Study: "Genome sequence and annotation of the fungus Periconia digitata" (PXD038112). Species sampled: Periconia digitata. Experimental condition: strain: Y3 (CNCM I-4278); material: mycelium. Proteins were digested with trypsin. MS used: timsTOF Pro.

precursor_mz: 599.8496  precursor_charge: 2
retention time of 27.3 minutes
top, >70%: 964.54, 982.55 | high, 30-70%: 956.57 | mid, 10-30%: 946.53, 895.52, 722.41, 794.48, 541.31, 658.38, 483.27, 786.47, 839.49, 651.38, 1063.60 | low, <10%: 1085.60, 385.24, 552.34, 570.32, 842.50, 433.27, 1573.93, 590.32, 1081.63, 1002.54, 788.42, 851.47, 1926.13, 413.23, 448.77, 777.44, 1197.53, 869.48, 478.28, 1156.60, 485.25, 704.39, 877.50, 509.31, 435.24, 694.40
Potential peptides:
  LEGIKPGVTSVV [99%]
Cleavages seen: 7 of 11
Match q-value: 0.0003
Protein's organism: Periconia digitata
Neutral mass: 1197.685 Da
Order not fixed by the main ion series: L1-E2, G3-I4, P6-V8
Peaks accounted for: [(964.54, "b10-H2O"), (982.55, "b10"), (956.57, "y10"), (895.52, "b9"), (794.48, "b8"), (541.31, "b11 2+"), (658.38, "y7"), (483.27, "b10-NH3 2+"), (786.47, "y8"), (1063.60, "b11-H2O"), (1081.63, "b11"), (413.23, "b4"), (777.44, "b8-NH3"), (877.50, "b9-H2O")]